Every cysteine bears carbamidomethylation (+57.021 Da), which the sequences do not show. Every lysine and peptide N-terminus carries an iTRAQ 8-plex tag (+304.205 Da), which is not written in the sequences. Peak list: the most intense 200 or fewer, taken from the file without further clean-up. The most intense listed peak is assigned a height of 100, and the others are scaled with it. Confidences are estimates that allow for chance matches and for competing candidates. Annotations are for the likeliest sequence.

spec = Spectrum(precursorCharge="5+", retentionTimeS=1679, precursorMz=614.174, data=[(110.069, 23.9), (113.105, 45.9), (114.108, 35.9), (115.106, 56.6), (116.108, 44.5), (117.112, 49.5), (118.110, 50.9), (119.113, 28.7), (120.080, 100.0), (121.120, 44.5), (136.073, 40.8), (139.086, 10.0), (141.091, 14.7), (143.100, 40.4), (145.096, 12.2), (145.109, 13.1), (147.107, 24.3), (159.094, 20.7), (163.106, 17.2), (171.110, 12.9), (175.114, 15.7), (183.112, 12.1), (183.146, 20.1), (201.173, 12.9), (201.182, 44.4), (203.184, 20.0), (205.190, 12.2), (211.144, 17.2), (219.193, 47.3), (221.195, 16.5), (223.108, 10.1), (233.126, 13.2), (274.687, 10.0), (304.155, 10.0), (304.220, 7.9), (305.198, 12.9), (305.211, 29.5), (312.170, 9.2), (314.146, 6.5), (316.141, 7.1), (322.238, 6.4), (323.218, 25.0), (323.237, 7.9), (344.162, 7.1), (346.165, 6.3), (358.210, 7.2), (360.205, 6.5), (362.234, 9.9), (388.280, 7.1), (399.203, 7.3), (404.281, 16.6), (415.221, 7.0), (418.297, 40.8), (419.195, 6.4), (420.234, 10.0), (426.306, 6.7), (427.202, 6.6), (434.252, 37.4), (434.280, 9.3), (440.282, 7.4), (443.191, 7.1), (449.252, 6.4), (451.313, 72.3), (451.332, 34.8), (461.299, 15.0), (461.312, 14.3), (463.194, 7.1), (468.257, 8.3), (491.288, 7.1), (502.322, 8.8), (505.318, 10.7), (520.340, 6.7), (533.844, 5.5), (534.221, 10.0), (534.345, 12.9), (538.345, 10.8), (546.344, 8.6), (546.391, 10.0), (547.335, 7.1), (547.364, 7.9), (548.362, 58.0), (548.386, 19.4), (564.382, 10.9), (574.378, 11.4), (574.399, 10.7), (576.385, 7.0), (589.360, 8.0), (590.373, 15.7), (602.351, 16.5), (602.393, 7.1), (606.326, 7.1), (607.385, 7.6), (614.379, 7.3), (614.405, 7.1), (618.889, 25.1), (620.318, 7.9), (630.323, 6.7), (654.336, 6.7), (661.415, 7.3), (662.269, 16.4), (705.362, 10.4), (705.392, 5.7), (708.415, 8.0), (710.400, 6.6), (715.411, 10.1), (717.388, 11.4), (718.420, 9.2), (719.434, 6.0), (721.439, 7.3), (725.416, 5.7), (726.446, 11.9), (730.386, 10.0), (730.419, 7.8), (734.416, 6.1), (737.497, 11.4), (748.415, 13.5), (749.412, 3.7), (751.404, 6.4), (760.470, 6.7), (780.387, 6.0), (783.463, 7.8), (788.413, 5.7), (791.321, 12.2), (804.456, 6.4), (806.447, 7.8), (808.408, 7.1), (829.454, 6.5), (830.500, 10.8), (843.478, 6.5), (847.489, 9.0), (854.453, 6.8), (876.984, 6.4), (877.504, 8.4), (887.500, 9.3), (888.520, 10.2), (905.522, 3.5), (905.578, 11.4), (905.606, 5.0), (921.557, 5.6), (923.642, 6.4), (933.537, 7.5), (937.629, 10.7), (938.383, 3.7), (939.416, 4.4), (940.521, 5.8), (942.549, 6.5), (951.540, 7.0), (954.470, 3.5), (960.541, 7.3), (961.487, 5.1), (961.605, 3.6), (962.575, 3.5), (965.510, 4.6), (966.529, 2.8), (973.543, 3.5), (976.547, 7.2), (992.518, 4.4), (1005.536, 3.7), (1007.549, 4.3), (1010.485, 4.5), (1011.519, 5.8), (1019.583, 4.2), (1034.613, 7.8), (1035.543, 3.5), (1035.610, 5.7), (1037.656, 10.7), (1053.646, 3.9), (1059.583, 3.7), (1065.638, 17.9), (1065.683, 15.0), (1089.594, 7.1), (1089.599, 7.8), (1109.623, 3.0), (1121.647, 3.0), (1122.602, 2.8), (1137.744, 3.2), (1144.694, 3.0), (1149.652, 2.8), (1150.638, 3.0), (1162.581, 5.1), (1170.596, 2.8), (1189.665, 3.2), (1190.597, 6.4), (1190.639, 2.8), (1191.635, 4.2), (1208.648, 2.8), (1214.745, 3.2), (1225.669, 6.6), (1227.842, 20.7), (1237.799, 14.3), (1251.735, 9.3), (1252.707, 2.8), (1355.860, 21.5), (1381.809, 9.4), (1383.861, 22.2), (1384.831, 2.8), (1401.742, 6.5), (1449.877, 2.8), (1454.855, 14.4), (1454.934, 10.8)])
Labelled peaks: y1 451.313, y2 548.362, y2 2+ 274.687, y5 905.578, y9 3+ 538.345, y14 2+ 1065.638, b1 737.497, b3 937.629, b4 2+ 533.844, b5 2+ 590.373, b6 2+ 618.889, b7 1383.861, b8 1454.855, b12 3+ 721.439, b8-NH3 2+ 719.434, b13-NH3 2+ 1121.647, b15-NH3 2+ 1251.735, tag ion 305.211, reporter ion 113.105, reporter ion 114.108, reporter ion 115.106, reporter ion 116.108, reporter ion 117.112, reporter ion 118.110, reporter ion 119.113, reporter ion 121.120
Sequence: KLSELGFATSSKPIFPK (0.99)
Modifications: only the fixed ones
From protein: L-ascorbate peroxidase (Ahy_A03g016422, A0A445A8F3)
Position in protein: 239-255
Taxon: Arachis hypogaea
Measured neutral mass: 3065.834 Da
Order not fixed by the main ion series: L2-S3, T9-K12, P13-F15

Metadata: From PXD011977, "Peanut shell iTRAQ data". Origin (species): Arachis hypogaea. Sample details: run type: fraction series; material: shell; extract: high-pH reversed-phase peptide fraction; itraq channels: mixed treatment conditions. Proteins were digested with trypsin. Spectra were acquired on TripleTOF 5600.